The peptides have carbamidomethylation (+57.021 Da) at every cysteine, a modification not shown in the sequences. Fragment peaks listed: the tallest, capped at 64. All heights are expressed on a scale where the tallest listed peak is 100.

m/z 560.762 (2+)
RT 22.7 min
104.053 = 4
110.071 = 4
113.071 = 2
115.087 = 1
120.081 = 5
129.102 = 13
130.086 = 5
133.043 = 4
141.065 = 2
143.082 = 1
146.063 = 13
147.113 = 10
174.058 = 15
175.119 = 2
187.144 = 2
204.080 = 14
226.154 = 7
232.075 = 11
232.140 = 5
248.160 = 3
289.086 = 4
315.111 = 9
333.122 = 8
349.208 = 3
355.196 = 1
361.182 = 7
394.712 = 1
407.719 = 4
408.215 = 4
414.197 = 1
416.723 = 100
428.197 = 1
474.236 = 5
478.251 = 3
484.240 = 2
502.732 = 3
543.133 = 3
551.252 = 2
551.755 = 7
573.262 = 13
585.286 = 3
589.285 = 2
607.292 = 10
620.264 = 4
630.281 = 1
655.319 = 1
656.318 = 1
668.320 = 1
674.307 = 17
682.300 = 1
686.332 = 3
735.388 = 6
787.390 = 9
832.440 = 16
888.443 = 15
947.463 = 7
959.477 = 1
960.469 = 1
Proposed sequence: [+42.0106]-MDPKEETTK
Probability: 0.99
Mods: acetylation on the N-terminus; Chemical formula: C46H77N11O19S; Intensity explained: 61%; Bond coverage: 8 of 8; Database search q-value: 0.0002; From protein: Inner membrane complex protein 22 (BN1205_101440, B6K9S7); Residues: 1-9; Observed mass: 1119.509 Da
Interpreted peaks: 416.723 y7^2; 832.440 y7; 174.058 b1; 129.102 y1-18; 146.063 a1; 147.113 y1; 607.292 y5; 551.755 precursor-18^2; 947.463 y8; 226.154 internal PK; 735.388 y6; 130.086 y1-17; 474.236 y8^2; 407.719 y7-18^2; 104.053 immonium M; 289.086 b2; 248.160 y2; 686.332 internal PKEETT; 585.286 internal PKEET; 349.208 y3; 478.251 y4; 589.285 y5-18; 484.240 internal PKEE; 355.196 internal PKE

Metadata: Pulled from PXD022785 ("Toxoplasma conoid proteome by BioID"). Species sampled: Toxoplasma gondii RH. Sample conditions: strain: RH Δku80 TATi; material: tachyzoites; treatment: biotin; dose: 150 µM; time: 24 h; medium: ED1 medium in human foreskin fibroblasts; extract: streptavidin pulldown. Protease for the digest: trypsin. Mass spectrometer: Q Exactive.